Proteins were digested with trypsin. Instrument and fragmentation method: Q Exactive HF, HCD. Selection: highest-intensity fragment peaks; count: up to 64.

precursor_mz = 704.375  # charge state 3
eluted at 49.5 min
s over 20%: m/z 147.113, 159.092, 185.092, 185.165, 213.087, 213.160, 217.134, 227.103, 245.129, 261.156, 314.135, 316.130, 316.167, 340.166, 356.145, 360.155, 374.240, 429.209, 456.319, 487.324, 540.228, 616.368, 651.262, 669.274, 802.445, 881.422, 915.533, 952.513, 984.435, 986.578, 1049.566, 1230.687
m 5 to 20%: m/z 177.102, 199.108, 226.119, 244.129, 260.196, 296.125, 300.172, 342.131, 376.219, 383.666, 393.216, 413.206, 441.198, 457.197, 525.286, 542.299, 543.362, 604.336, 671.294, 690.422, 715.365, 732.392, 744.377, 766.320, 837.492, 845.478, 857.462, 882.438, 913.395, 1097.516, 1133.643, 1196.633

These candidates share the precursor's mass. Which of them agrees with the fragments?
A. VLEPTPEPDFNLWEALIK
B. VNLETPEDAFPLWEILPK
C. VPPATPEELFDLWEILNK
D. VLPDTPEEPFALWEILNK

D
For the b and y ions, the match counts are 5 for A, 1 for B, 7 for C and 12 for D.

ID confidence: 0.99
What each peak is: 802.445 = y(6); 669.274 = internal-PDTPEE; 185.165 = a(2); 261.156 = y(2); 616.368 = y(5); 159.092 = immonium W; 356.145 = internal-PEE; 374.240 = y(3); 487.324 = y(4); 314.135 = internal-PDT; 915.533 = y(7); 986.578 = y(8); 316.167 = internal-PFA; 1230.687 = y(10); 213.160 = b(2); 540.228 = internal-PDTPE; 147.113 = y(1); 881.422 = b(8); 244.129 = y(2)-NH3; 744.377 = internal-PFALWE; 457.197 = internal-TPEE; 300.172 = y(5)-NH3^2; 1133.643 = y(9); 542.299 = internal-LWEI; 393.216 = y(6)-NH3^2; 296.125 = internal-PDT-H2O
Another precursor seems to contribute: DPFPDFFSPVLK, 2+, precursor 704.86. Ions: 213.087 = b(2); 260.196 = y(2); 360.155 = b(3); 456.319 = y(4); 690.422 = y(6); 837.492 = y(7); 952.513 = y(8); 1049.566 = y(9); 1196.633 = y(10)